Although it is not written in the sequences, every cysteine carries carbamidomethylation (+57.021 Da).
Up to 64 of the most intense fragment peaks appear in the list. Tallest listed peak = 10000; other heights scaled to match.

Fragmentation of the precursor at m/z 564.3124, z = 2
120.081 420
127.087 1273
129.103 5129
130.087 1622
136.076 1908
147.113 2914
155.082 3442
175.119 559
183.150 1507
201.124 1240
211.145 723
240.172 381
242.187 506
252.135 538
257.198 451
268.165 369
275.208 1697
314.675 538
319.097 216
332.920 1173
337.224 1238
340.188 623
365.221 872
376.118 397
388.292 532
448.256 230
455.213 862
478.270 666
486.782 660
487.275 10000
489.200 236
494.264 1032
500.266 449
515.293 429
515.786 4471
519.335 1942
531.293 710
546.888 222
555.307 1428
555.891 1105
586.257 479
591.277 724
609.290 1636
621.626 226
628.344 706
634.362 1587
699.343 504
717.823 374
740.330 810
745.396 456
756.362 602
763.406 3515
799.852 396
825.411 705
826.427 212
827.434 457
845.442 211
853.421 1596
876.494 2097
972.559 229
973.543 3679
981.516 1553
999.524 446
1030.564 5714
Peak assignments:
m/z 147.113: y(1) +K
m/z 275.208: y(2) +K
m/z 388.292: y(3) +L
m/z 519.335: y(4) +M
m/z 634.362: y(5) +D
m/z 763.406: y(6) +Q(+0.98)
m/z 876.494: y(7) +L
m/z 973.543: y(8) +P
m/z 487.275: y(8)++
m/z 1030.564: y(9) +G
m/z 515.786: y(9)++
m/z 155.082: b(2) +PG
m/z 252.135: b(3) +P
m/z 365.221: b(4) +L
m/z 494.264: b(5) +Q(+0.98)
m/z 609.290: b(6) +D
m/z 740.330: b(7) +M
m/z 853.421: b(8) +L
m/z 981.516: b(9) +K
m/z 129.103: y(1)-H2O
m/z 130.087: y(1)-NH3
m/z 257.198: y(2)-H2O
m/z 745.396: y(6)-H2O
m/z 478.270: y(8)-H2O++
m/z 591.277: b(6)-H2O
m/z 127.087: a(2)
m/z 337.224: a(4)
m/z 555.307: precursor-H2O++
m/z 183.150: int PL-CO
m/z 211.145: int PL
m/z 242.187: int LK
m/z 268.165: int GPL
m/z 340.188: int PLQ(+0.98)
m/z 376.118: int Q(+0.98)DM
m/z 455.213: int PLQ(+0.98)D
m/z 489.200: int LQ(+0.98)DM
m/z 586.257: int PLQ(+0.98)DM
m/z 699.343: int PLQ(+0.98)DML
Peptide candidates:
#1 PGPLQ(+0.98)DMLKK [confident, 99%]
Chemical formula: C50H86N12O15S
Calculated monoisotopic mass: 1126.6056 Da
Mass error: +4.1 ppm
Bond coverage: 9 of 9
Protein: Complexin-1 (CPLX1, O14810)
Residues whose order the peaks leave open: none

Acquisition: Taxonomy: Homo sapiens. Peptides were fragmented with HCD.